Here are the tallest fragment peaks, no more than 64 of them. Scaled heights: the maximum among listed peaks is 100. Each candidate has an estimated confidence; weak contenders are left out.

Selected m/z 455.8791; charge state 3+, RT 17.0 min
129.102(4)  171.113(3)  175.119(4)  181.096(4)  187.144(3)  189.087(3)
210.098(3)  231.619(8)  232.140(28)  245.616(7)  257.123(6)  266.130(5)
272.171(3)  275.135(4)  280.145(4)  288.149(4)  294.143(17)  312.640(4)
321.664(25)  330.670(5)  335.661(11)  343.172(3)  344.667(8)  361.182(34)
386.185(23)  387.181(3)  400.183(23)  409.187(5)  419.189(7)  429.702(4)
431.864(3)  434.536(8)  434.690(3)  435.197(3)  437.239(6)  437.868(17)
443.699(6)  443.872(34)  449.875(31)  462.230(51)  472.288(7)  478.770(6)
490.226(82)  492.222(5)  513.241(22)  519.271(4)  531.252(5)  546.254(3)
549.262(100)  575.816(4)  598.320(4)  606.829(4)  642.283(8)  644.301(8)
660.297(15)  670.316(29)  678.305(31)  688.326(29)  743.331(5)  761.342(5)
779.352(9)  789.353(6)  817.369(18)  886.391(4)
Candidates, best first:
1. MRMAPTESTEGR (0.99)
PTMs: none
Elemental formula: C53H92N18O20S2
Calculated mass: 1364.6177 Da
Mass error: -1.6 ppm
Matched intensity: 71%
Residues whose order the peaks leave open: M1-R2
Peaks accounted for: y5 (549.26); b4 (490.23); y4 (462.23); y3 (361.18); y6 (678.31); prec-H2O^3 (449.88); b6 (688.33); b6-H2O (670.32); y2 (232.14); b7-H2O^2 (400.18); b7 (817.37); b5^2 (294.14); y6-H2O (660.30); b6-H2O^2 (335.66); y7 (779.35); y4^2 (231.62); b6^2 (344.67); b3 (419.19); b4^2 (245.62); b8-H2O^2 (443.70); y5-H2O^2 (266.13); y7-H2O (761.34); b7^2 (409.19); y5-H2O (531.25); y5^2 (275.14); y3^2 (181.10); y1 (175.12); b2 (288.15); y8-H2O^2 (429.70); b8-H2O (886.39); ST internal (189.09); y3-H2O (343.17); b3^2 (210.10)

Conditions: Sample conditions: run type: standard. The spectra were recorded with HCD fragmentation. The peptides are synthetic standards.